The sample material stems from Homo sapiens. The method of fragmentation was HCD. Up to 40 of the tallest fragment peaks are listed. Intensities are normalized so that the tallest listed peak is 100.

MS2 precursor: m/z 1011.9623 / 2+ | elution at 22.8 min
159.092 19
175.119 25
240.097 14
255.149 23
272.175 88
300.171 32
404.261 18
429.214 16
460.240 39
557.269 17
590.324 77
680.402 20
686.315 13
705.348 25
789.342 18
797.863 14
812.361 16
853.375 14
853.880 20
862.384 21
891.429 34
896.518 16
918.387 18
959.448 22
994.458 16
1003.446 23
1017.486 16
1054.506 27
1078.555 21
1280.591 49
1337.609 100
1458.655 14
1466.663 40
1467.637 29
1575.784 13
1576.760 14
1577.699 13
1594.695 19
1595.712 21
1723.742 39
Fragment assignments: y3 (404.261); y5 (590.324); y6 (705.348); y7 (891.429); y8 (1054.506); y10 (1280.591); y11 (1337.609); y12 (1466.663); y13 (1594.695); y13 2+ (797.863); y14 (1723.742); y14 2+ (862.384); b2 (300.171); b3 (429.214); b4 (557.269); b5 (686.315); y13-NH3 (1577.699); y13-NH3 2+ (789.342); y14-H2O 2+ (853.375); y14-NH3 2+ (853.880); a2 (272.175); precursor-NH3 2+ (1003.446); imm W (159.092)
Possible peptides:
1. WIEQEGPEYWDGETRK 99%
Chemical formula: C91H127N23O30 | Precursor mass error: -0.9 ppm